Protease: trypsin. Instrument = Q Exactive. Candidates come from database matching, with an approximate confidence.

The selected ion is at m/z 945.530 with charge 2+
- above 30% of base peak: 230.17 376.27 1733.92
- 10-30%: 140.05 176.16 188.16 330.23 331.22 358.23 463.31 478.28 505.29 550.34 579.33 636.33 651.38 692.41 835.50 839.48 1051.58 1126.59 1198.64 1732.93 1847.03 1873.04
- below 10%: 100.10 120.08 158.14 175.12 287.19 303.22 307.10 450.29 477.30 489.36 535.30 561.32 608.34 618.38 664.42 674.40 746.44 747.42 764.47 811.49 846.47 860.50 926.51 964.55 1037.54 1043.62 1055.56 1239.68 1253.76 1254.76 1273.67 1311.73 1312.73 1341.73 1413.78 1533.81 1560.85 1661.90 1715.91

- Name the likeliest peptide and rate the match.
  [TMT6plex]-TFTLFSEALTSSK[TMT6plex]
Probability correct: 99%
Other possibilities: nothing close

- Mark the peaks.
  [(230.17, "cleaved tag"), (376.27, "y1"), (579.33, "b3"), (331.22, "b1"), (651.38, "y4"), (692.41, "b4"), (550.34, "y3"), (463.31, "y2"), (478.28, "b2"), (1051.58, "y8"), (839.48, "b5"), (835.50, "y6"), (1198.64, "y9"), (1126.59, "b8"), (764.47, "y5"), (303.22, "a1"), (1055.56, "b7"), (664.42, "a4"), (926.51, "b6"), (450.29, "a2"), (674.40, "b4-H2O"), (964.55, "y7"), (1239.68, "b9"), (561.32, "b3-H2O"), (120.08, "Imm-F"), (811.49, "a5"), (1311.73, "y10"), (1037.54, "b7-H2O")]

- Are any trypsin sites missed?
  Missed sites: 0.

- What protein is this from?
  PX domain-containing protein (NEMVEDRAFT_v1g247042, A7SS20), residues 286 to 298 (not unique: other genes encoding it, 1).